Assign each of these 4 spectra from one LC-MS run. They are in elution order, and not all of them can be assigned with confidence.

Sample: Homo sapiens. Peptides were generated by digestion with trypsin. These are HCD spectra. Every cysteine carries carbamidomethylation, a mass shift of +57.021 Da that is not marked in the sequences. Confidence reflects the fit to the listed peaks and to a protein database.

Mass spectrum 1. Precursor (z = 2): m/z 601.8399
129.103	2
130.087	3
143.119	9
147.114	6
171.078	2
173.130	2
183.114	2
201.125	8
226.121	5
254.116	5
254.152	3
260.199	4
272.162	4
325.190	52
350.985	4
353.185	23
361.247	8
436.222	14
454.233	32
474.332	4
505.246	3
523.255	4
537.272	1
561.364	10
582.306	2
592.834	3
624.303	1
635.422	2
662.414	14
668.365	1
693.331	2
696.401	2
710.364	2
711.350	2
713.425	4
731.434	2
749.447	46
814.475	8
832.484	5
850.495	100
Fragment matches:
* 147.114 = y1 +K
* 260.199 = y2 +I
* 361.247 = y3 +T
* 474.332 = y4 +L
* 561.364 = y5 +S
* 662.414 = y6 +T
* 749.447 = y7 +S
* 850.495 = y8 +T
* 254.116 = b3 +[Gln->pyro-Glu]-QAA
* 353.185 = b4 +V
* 454.233 = b5 +T
* 129.103 = y1-H2O
* 130.087 = y1-NH3
* 731.434 = y7-H2O
* 832.484 = y8-H2O
* 436.222 = b5-H2O
* 523.255 = b6-H2O
* 624.303 = b7-H2O
* 226.121 = a3
* 325.190 = a4
* 592.834 = precursor-H2O²⁺
* 173.130 = int VT-CO
* 183.114 = int VT-H2O
* 201.125 = int VT
* 254.152 = int AVT-H2O
* 272.162 = int AVT
Putative peptide: [Gln->pyro-Glu]-QAAVTSTSLTIK
Conf.: high, 99%
Calculated mass: 1201.6554 Da; Residues the ladder does not order: Q1-A3

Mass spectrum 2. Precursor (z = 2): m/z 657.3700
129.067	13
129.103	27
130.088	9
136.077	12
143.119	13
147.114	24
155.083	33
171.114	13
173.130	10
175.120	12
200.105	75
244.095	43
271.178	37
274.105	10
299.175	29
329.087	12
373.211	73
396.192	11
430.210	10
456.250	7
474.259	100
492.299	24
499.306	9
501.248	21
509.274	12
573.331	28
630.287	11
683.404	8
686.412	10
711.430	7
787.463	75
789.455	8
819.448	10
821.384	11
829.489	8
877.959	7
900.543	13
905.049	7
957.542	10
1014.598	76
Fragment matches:
* 147.114 = y1 +K
* 373.211 = y3 +PE
* 474.259 = y4 +T
* 573.331 = y5 +V
* 686.412 = y6 +L
* 787.463 = y7 +T
* 900.543 = y8 +L
* 1014.598 = y9 +N
* 129.067 = b2 +GA
* 200.105 = b3 +A
* 299.175 = b4 +V
* 129.103 = y1-H2O
* 130.088 = y1-NH3
* 456.250 = y4-H2O
* 396.192 = b5-NH3
* 509.274 = b6-NH3
* 271.178 = a4
* 143.119 = int AV-CO
* 171.114 = int AV
Putative peptide: GAAVNLTLVTPEK selected as M+1
Conf.: medium, 80%
Could also be: GAAVN[Deamidated]LTLVTPEK, very low, 10%
Deamidation and a 13C precursor both add about 1 Da.

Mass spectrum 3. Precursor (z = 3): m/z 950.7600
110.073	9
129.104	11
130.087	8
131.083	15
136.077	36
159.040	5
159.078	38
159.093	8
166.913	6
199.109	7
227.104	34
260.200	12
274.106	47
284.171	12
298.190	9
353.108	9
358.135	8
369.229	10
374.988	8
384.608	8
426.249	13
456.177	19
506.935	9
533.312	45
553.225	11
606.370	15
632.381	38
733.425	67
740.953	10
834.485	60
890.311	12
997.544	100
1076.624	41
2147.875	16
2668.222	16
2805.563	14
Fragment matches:
* 260.200 = y2 +LK
* 533.312 = y4 +SW
* 632.381 = y5 +V
* 733.425 = y6 +T
* 834.485 = y7 +T
* 997.544 = y8 +Y
* 129.104 = y1-H2O
* 130.087 = y1-NH3
* 199.109 = int PE-CO
* 227.104 = int PE
* 136.077 = Imm-Y
* 159.093 = Imm-W
Putative peptide: [Carbamyl]-EGDSVTMTCEVSSSNPEYTTVSWLK
Conf.: fairly high, 90%
Calculated mass: 2849.2372 Da; Residues the ladder does not order: E1-E17, S22-W23, L24-K25

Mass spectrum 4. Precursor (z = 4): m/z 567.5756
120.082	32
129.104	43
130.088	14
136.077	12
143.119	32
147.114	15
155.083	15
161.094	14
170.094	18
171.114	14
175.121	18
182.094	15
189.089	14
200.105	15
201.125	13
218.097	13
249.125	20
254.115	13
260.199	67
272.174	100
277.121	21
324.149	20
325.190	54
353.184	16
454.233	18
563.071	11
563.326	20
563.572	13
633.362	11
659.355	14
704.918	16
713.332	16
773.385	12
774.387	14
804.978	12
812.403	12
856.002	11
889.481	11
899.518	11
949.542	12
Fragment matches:
* 147.114 = y1 +K
* 260.199 = y2 +L
* 704.918 = y12²⁺
* 804.978 = y14²⁺ +SL
* 949.542 = y17²⁺ +TST
* 633.362 = y17³⁺
* 200.105 = b2 +QA
* 129.104 = y1-H2O
* 130.088 = y1-NH3
* 182.094 = b2-H2O
* 254.115 = b3-NH3
* 353.184 = b4-NH3
* 454.233 = b5-NH3
* 563.071 = precursor-H2O⁴⁺
* 120.082 = Imm-F
* 563.326 = precursor-H2O⁴⁺ 13C
* 563.572 = precursor-H2O⁴⁺ 13C2
Putative peptide: QAAVTSTSLTIKSVFTRSELK
Conf.: fairly high, 90%
Calculated mass: 2266.2533 Da; Residues the ladder does not order: Q1-A2, A3-V4, T5-T7, S8-L9, T10-E19